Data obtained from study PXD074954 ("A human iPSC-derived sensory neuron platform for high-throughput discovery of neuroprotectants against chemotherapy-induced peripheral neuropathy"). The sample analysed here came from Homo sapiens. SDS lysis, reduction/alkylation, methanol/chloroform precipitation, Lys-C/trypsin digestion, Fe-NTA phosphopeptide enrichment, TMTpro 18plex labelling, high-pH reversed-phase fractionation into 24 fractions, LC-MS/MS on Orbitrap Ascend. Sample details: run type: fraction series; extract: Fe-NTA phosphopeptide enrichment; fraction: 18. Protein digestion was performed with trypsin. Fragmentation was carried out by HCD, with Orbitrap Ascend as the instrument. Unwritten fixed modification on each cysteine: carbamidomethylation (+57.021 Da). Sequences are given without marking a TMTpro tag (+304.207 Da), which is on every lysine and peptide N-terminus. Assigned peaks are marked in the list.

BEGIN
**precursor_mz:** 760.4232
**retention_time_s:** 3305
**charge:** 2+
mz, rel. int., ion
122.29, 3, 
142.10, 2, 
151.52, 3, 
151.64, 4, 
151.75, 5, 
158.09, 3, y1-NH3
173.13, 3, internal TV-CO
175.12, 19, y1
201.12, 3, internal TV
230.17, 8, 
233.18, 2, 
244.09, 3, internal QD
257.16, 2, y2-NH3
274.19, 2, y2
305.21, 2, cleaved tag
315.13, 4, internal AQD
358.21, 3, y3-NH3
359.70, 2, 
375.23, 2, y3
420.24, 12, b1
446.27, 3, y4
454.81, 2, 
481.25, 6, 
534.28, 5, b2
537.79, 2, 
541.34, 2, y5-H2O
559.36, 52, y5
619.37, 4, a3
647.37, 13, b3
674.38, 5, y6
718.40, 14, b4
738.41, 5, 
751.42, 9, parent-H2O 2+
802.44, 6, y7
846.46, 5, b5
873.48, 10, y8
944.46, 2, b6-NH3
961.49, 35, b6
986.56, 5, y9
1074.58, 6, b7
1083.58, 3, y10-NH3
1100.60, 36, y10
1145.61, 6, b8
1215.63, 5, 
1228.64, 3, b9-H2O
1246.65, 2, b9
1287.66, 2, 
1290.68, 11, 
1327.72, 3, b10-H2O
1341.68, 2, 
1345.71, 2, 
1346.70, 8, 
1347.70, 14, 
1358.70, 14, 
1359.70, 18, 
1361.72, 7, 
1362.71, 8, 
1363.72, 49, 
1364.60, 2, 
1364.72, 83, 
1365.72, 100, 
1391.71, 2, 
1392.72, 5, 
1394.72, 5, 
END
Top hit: DNLAQDLATVR
Confidence: 99%
Modified residues: only the fixed ones
Calculated mass: 1518.8327 Da
Precursor error: -0.5 ppm
Intensity explained: 43%
Backbone bonds with an ion: 10 of 10
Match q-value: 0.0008
From protein: Glial fibrillary acidic protein (GFAP, P14136)
Position in protein: 142-152
Taxon: Homo sapiens
Neutral mass: 1518.832 Da
Residues whose order the peaks leave open: none